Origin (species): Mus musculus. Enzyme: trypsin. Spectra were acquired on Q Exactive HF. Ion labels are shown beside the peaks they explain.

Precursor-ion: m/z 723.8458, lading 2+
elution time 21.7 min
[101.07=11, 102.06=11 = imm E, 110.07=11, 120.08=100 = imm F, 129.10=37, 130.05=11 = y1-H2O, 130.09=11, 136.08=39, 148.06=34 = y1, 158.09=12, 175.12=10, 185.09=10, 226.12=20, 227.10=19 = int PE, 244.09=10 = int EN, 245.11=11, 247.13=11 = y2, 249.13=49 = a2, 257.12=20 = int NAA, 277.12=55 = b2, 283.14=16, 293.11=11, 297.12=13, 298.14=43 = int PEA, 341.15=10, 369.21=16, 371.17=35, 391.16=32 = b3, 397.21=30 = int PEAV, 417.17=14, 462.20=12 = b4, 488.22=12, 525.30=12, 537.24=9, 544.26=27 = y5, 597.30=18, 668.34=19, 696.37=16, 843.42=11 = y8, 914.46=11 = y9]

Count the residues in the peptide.
14 amino acid residues.

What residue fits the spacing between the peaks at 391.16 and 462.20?
The interval measures 71.04 and matches alanine (A), residue mass 71.04.

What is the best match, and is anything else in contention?
FENAAAGNKPEAVE
Confidence: very high, 99%
Other contenders: -

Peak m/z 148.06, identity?
The ion observed at m/z 148.06 is y1. It represents the last residue (E), charge 1+.

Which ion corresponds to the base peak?
The ion observed at m/z 120.08 is imm F. It represents the immonium ion of phenylalanine.

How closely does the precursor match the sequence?
The computed m/z is 723.8466; the error is therefore -1.1 ppm.

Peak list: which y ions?
y1, y2, y5, y8 and y9.